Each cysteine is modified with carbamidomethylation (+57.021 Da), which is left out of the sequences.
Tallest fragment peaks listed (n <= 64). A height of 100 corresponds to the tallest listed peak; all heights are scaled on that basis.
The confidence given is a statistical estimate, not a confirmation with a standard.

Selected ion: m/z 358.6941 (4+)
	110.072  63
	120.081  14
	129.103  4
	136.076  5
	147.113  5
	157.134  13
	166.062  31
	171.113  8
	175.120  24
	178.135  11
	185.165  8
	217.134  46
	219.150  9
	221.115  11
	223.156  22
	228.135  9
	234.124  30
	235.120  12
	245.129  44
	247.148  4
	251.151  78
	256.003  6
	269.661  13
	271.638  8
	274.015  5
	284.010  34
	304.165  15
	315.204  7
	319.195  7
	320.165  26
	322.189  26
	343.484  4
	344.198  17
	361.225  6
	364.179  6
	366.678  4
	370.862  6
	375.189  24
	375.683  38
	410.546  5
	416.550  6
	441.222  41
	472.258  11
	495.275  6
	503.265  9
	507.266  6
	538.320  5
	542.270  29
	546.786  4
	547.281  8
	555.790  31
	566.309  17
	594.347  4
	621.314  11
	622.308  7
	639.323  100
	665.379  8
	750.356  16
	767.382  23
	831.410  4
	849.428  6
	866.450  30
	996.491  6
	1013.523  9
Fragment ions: y1 +R (175.120), y2 +E (304.165), y3 +H (441.222), y3++ (221.115), y4 +T (542.270), y4++ (271.638), y5 +P (639.323), y5++ (320.165), y6 +Q (767.382), y7 +V (866.450), y8 +F (1013.523), y8++ (507.266), y9++ +P (555.790), y9+++ (370.862), y10+++ +H (416.550), b3 +ALH (322.189), b5 +PF (566.309), b6 +V (665.379), y5-H2O (621.314), y6-NH3 (750.356), y6-H2O++ (375.189), y6-NH3++ (375.683), y7-NH3 (849.428), y8-NH3 (996.491), y9-H2O++ (546.786), y9-NH3++ (547.281), a2 (157.134), int. PF-CO (217.134), int. LH-CO (223.156), int. VQ (228.135), int. HP (235.120), int. PF (245.129), int. LH (251.151), int. PFV (344.198), int. PFVQ (472.258), int. LHPF (495.275), H immonium (110.072), F immonium (120.081)
Putative peptide: ALHPFVQPTHER (99%)
Mods: none
Elemental formula: C65H98N20O17
Precursor error: +3.8 ppm
Explained intensity: 78%
Protein: Raftlin (RFTN1, Q14699)
Residues: 81-92
Observed mass: 1430.747 Da

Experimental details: The material is from Homo sapiens. Method used for fragmentation: HCD.